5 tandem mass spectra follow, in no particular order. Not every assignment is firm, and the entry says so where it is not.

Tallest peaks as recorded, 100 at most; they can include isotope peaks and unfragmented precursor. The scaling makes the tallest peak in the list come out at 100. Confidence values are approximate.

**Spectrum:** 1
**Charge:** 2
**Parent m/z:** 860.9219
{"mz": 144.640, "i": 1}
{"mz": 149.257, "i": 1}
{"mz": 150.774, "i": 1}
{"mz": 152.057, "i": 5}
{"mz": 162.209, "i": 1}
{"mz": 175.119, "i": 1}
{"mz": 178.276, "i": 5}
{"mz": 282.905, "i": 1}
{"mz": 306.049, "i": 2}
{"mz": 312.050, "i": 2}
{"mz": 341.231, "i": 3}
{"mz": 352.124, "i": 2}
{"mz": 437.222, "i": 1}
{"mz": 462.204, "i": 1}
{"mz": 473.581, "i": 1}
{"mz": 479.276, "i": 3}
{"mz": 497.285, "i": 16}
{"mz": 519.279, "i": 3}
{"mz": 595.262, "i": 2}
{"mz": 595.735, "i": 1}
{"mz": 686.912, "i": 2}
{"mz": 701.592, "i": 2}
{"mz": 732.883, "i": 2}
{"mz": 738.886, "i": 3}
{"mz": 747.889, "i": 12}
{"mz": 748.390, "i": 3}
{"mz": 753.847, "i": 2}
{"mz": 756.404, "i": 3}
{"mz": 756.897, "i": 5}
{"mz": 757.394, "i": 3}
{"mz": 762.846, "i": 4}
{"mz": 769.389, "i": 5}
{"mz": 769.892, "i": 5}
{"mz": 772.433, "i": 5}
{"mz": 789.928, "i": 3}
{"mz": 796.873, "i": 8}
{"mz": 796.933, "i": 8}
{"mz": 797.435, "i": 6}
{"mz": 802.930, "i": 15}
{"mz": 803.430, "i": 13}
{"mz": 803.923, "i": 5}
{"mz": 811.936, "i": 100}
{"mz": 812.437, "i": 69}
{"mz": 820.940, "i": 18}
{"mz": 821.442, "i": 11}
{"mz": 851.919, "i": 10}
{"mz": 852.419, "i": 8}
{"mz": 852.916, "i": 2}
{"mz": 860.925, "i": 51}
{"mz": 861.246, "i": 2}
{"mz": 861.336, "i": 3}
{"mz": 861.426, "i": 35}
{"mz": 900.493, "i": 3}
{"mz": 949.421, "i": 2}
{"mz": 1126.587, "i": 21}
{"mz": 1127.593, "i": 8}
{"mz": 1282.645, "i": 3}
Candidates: no confident match
Precursor neutral mass: 1719.829 Da

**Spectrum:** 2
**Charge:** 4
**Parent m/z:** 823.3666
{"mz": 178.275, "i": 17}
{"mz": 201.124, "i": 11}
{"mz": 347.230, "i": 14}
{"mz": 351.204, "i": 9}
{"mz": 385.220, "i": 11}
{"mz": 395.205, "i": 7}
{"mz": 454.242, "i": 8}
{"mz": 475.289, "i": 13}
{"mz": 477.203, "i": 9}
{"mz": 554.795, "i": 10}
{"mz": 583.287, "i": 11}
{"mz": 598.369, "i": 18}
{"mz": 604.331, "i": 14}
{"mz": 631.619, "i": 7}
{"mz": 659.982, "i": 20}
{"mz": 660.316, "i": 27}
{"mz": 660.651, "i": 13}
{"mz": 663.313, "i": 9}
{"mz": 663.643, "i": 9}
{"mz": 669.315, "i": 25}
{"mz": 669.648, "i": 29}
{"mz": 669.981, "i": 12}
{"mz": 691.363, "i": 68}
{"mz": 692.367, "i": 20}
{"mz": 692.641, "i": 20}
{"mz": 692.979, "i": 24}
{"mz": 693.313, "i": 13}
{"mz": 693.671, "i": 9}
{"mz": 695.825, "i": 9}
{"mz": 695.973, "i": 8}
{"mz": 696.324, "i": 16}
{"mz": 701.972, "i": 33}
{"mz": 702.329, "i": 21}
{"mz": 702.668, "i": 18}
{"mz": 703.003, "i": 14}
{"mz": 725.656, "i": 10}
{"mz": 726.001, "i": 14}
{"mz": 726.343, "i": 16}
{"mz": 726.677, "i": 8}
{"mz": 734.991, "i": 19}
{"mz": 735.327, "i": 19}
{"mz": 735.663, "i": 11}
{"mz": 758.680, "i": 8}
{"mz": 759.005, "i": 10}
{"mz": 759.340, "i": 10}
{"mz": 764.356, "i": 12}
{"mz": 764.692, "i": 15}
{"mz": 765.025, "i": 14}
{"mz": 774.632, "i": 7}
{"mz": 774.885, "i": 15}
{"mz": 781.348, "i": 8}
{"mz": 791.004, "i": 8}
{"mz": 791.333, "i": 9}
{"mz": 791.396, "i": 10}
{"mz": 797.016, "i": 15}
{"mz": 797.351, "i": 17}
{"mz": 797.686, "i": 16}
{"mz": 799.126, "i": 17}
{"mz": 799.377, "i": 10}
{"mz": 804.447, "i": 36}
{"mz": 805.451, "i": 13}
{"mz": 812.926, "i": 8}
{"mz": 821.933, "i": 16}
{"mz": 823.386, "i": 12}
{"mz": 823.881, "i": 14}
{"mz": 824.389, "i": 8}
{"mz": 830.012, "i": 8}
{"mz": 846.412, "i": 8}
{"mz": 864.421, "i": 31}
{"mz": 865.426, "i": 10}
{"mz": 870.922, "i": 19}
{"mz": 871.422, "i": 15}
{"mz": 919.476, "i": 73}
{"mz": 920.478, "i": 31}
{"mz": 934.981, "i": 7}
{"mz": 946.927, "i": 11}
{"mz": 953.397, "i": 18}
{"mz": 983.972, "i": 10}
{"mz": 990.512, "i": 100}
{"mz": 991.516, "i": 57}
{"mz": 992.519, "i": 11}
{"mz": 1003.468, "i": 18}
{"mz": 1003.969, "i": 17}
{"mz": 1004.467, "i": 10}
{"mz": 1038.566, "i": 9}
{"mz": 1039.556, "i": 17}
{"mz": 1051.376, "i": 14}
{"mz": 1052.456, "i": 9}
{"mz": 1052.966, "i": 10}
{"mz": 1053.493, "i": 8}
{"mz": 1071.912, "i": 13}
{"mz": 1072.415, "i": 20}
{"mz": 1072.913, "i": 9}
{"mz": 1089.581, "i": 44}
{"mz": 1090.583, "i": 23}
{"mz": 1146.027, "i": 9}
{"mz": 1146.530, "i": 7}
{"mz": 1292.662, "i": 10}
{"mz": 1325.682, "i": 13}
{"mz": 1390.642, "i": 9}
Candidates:
  RVES[Phospho]EES[Phospho]GDEEGKKHSSGIVADLSEQSLK, probability 0.95
Modifications: phosphorylation on S4 and phosphorylation on S7 | Calculated mass: 3289.4389 Da | Precursor mass error: -0.5 ppm | Bonds covered: 9 of 28 | Precursor neutral mass: 3289.437 Da
Identified fragments: 347.230 -> y3, 475.289 -> y4, 604.331 -> y5, 691.363 -> y6, 804.447 -> y7, 919.476 -> y8, 990.512 -> y9, 1089.581 -> y10, 385.220 -> b3, 454.242 -> b4-H3PO4, 583.287 -> b5-H3PO4, 1051.376 -> b9-H3PO4, 1052.456 -> b19-H3PO4^2+, 692.367 -> y6 M+1, 805.451 -> y7 M+1, 920.478 -> y8 M+1, 991.516 -> y9 M+1, 992.519 -> y9 M+2, 1052.966 -> b19-H3PO4^2+ M+1, 1090.583 -> y10 M+1

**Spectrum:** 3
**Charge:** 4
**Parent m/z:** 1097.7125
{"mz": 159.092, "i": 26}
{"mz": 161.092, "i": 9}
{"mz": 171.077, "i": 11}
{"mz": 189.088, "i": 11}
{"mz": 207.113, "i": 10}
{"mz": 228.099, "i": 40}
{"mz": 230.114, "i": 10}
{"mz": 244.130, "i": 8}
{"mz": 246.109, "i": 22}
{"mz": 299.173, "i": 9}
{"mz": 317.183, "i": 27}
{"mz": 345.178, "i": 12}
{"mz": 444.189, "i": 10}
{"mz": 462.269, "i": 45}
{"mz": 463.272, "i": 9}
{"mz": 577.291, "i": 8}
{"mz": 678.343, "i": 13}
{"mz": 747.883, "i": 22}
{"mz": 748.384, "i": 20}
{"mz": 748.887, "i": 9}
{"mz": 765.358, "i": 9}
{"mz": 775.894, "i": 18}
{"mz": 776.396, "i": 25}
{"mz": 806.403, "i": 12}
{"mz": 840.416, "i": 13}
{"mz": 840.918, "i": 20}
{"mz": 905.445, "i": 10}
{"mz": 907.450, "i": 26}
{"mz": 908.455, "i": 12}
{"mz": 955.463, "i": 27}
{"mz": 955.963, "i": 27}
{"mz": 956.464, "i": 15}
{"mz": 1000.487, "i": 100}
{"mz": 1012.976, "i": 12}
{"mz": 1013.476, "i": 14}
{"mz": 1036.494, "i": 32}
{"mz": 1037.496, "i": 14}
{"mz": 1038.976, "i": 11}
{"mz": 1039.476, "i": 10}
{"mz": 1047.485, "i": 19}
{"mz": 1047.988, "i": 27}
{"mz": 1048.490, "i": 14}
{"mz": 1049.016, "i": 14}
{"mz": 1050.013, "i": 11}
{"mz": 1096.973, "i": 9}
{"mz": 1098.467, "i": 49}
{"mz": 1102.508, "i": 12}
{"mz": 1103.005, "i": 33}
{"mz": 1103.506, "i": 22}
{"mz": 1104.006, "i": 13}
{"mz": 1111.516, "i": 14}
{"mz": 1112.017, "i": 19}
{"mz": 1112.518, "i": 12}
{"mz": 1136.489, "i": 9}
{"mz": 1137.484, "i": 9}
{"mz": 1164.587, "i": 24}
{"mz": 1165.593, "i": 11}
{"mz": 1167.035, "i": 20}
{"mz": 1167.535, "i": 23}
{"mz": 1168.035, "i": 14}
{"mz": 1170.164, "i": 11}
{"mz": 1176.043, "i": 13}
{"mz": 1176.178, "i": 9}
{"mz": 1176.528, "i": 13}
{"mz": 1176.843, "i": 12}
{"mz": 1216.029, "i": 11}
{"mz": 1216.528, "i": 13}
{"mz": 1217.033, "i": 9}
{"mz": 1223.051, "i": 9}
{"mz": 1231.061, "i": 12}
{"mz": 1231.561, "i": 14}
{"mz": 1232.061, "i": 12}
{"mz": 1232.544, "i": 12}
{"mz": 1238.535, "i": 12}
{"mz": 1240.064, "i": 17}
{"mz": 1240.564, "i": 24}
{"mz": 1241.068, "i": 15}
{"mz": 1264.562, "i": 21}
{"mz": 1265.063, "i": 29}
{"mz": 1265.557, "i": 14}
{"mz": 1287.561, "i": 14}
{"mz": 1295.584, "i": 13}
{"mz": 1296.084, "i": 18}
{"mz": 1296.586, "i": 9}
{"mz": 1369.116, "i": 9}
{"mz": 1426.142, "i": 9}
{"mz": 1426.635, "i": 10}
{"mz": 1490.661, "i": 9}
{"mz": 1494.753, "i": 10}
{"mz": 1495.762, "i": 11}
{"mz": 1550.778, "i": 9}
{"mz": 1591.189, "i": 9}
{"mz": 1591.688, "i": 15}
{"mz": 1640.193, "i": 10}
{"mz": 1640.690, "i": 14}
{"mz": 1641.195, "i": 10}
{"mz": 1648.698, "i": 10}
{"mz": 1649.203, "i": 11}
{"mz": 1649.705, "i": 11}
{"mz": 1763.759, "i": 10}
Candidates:
  STGVSFWTQDSDENEQEQQS[Phospho]DTEEGSNKKETQTDSISR, probability 0.95
Modifications: phosphorylation on S20 | Calculated mass: 4386.8157 Da | Precursor mass error: +1.2 ppm | Bonds covered: 15 of 37 | Precursor neutral mass: 4386.821 Da
Identified fragments: 462.269 -> y4, 577.291 -> y5, 678.343 -> y6, 806.403 -> y7, 907.450 -> y8, 1036.494 -> y9, 1164.587 -> y10, 1550.778 -> y14, 775.894 -> y14^2+, 840.416 -> y15^2+, 955.463 -> y17^2+, 1012.976 -> y18^2+, 189.088 -> b2, 246.109 -> b3, 345.178 -> b4, 765.358 -> b7, 1047.485 -> y19-H3PO4^2+, 1111.516 -> y20-H3PO4^2+, 1216.029 -> y21-NH3^2+, 1240.064 -> y22-H3PO4^2+, 1591.189 -> y28-H3PO4^2+, 1648.698 -> y29-H3PO4^2+, 171.077 -> b2-H2O, 228.099 -> b3-H2O, 161.092 -> a2, 317.183 -> a4, 230.114 -> int(TQ), 244.130 -> int(GVS), 159.092 -> W immonium, 463.272 -> y4 M+1, 776.396 -> y14^2+ M+1, 840.918 -> y15^2+ M+1, 908.455 -> y8 M+1, 955.963 -> y17^2+ M+1, 956.464 -> y17^2+ M+2, 1013.476 -> y18^2+ M+1, 1037.496 -> y9 M+1, 1047.988 -> y19-H3PO4^2+ M+1, 1048.490 -> y19-H3PO4^2+ M+2, 1112.017 -> y20-H3PO4^2+ M+1, 1112.518 -> y20-H3PO4^2+ M+2, 1165.593 -> y10 M+1, 1216.528 -> y21-NH3^2+ M+1, 1217.033 -> y21-NH3^2+ M+2, 1240.564 -> y22-H3PO4^2+ M+1, 1241.068 -> y22-H3PO4^2+ M+2, 1591.688 -> y28-H3PO4^2+ M+1, 1649.203 -> y29-H3PO4^2+ M+1, 1649.705 -> y29-H3PO4^2+ M+2

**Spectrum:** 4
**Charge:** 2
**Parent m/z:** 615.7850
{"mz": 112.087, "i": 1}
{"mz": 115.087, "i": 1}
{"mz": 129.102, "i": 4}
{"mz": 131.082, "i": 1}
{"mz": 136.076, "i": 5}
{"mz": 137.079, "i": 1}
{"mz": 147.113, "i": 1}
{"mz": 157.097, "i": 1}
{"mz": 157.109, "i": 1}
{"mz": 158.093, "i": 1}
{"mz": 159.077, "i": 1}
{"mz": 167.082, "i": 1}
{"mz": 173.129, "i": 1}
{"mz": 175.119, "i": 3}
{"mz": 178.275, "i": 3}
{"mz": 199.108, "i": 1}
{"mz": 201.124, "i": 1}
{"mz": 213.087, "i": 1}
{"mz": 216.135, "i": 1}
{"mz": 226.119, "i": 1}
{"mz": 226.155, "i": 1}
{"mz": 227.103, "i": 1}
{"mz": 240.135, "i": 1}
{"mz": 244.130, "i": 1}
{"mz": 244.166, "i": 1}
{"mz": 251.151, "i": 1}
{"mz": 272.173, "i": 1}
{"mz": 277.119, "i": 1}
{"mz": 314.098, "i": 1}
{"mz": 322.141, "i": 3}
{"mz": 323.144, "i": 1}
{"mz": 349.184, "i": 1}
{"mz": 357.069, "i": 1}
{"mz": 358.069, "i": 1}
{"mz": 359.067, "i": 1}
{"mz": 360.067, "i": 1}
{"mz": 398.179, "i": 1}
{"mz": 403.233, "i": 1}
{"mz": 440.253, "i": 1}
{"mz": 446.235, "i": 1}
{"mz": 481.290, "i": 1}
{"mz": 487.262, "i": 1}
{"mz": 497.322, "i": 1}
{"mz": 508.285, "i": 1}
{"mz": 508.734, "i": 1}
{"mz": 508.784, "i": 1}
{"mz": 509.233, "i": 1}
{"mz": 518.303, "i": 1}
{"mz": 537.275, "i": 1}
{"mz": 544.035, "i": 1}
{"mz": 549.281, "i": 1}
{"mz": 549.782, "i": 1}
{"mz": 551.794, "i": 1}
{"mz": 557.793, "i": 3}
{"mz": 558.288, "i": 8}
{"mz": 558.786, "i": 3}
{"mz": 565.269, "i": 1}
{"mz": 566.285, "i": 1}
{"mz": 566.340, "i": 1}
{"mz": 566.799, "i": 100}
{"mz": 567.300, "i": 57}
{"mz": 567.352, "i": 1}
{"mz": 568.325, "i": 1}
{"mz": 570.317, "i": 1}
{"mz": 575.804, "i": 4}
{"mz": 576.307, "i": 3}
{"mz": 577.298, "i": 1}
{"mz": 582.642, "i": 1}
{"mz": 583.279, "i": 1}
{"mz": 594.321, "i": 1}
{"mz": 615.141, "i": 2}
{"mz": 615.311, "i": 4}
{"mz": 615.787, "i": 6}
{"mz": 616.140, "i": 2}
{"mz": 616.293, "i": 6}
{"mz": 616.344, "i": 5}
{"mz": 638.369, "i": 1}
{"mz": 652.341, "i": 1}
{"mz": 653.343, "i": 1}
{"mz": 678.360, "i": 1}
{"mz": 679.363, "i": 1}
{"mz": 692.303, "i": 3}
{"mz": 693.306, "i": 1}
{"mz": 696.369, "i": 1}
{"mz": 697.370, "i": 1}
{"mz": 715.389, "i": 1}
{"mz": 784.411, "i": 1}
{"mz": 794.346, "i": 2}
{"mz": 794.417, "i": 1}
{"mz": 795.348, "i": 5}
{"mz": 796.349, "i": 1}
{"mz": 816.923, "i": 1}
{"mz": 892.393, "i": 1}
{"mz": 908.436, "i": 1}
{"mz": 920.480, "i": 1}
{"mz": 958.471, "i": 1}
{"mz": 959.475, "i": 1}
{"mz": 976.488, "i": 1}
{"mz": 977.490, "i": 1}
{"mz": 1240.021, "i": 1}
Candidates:
  RGGPISFS[Phospho]SSR, probability 0.75
  RGGPIS[Phospho]FSSSR, probability 0.15
Precursor neutral mass: 1229.555 Da
Identified fragments for the leading candidate: 175.119 -> y1, 349.184 -> y3, 509.233 -> y9^2+, 481.290 -> b5, 568.325 -> b6, 715.389 -> b7, 157.109 -> y1-H2O, 158.093 -> y1-NH3, 565.269 -> y5-H3PO4, 976.488 -> y10-H3PO4, 697.370 -> b7-H2O, 784.411 -> b8-H3PO4, 958.471 -> b10-H3PO4, 566.799 -> p-H3PO4^2+, 615.787 -> p^2+, 173.129 -> int(IS-CO), 201.124 -> int(IS), 112.087 -> R-NH3 immonium, 567.300 -> p-H3PO4^2+ M+1, 616.293 -> p^2+ M+1, 959.475 -> b10-H3PO4 M+1, 977.490 -> y10-H3PO4 M+1

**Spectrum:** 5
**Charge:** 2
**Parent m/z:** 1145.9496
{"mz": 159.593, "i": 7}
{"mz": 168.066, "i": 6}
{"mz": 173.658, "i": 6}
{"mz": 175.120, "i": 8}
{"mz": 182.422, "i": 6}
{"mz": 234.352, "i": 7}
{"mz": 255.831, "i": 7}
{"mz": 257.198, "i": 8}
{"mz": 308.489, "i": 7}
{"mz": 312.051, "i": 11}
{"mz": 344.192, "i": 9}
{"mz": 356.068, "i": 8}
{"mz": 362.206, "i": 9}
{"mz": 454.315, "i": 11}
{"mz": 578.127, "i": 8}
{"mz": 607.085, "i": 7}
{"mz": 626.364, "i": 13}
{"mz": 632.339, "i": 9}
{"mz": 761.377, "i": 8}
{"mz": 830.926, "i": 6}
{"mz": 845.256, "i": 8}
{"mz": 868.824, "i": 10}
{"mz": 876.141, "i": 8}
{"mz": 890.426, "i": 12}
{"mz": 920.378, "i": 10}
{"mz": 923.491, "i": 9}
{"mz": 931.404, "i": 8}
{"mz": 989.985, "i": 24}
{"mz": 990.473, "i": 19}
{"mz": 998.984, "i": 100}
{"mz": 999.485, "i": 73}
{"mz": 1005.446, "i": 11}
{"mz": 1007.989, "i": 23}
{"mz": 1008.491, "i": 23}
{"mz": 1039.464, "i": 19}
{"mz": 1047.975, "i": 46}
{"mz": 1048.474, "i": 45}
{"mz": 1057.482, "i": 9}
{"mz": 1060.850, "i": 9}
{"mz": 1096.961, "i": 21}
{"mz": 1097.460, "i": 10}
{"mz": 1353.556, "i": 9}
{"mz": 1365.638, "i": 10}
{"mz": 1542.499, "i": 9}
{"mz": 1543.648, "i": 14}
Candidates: none found
Precursor neutral mass: 2289.885 Da

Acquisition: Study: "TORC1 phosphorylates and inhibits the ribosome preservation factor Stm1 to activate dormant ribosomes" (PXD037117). The study covers Saccharomyces cerevisiae and Homo sapiens. MS instrument: Orbitrap Fusion Lumos.